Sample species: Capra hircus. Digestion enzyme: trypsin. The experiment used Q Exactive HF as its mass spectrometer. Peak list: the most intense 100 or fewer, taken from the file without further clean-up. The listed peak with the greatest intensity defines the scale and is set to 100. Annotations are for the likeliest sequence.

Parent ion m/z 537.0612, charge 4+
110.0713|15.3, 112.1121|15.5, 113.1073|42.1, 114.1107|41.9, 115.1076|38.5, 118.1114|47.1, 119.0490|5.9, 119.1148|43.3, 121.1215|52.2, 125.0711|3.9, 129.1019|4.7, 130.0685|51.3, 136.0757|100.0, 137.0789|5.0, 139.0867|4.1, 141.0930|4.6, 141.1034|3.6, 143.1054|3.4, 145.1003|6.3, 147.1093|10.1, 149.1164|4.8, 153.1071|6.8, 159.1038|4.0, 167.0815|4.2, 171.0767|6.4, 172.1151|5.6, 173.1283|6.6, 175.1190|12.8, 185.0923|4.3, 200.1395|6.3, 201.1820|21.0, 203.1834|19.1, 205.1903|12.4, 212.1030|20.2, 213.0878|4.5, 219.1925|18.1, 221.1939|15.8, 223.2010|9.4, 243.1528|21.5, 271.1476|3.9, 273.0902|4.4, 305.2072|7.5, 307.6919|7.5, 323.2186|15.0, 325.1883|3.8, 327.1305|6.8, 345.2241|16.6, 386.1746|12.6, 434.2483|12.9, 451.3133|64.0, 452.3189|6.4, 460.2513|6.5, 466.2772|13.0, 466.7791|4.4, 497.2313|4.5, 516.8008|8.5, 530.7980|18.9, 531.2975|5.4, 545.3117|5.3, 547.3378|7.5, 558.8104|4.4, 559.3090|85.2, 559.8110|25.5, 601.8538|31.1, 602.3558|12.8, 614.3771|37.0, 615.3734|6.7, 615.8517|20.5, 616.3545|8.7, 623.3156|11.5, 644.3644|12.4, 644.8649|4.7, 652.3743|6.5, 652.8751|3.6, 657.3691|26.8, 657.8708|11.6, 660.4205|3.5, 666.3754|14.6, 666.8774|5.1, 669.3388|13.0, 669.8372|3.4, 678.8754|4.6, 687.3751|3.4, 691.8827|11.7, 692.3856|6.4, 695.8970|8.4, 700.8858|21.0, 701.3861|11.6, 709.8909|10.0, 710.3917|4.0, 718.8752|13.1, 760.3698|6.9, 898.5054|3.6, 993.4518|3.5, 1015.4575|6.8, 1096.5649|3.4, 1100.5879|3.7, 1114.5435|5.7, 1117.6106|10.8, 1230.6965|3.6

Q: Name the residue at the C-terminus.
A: Lysine (K)

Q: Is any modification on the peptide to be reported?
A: Yes, the peptide carries an iTRAQ 8-plex tag on the N-terminus and an iTRAQ 8-plex tag on K13.

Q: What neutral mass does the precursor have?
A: 2144.216 Da, i.e. (m/z − 1.00728) × 4.

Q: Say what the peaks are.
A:
reporter ion	113.1073
reporter ion	114.1107
reporter ion	115.1076
reporter ion	118.1114
reporter ion	119.1148
reporter ion	121.1215
imm(Y)	136.0757
imm(Y) iso1	137.0789
y_2^2+	307.6919
b_1	434.2483
y_1	451.3133
y_1 iso1	452.3189
b_5^2+	466.2772
b_5^2+ iso1	466.7791
b_6^2+	530.7980
b_6^2+ iso1	531.2975
b_2	547.3378
b_7^2+	559.3090
b_7^2+ iso1	559.8110
y_2	614.3771
b_8^2+	615.8517
b_8^2+ iso1	616.3545
b_9-H2O^2+	657.3691
b_9-H2O^2+ iso1	657.8708
b_3	660.4205
b_9^2+	666.3754
b_9^2+ iso1	666.8774
b_10-H2O^2+	700.8858
b_10-H2O^2+ iso1	701.3861
b_10^2+	709.8909
b_10^2+ iso1	710.3917
y_5-NH3	898.5054
b_7-NH3	1100.5879
b_7	1117.6106
b_8	1230.6965

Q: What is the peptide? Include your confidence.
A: (+304.21)-ELIRDEGITSLYK(+304.21) (very high)

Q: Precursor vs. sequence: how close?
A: Calculation gives m/z 537.0648, hence an error of -6.8 ppm.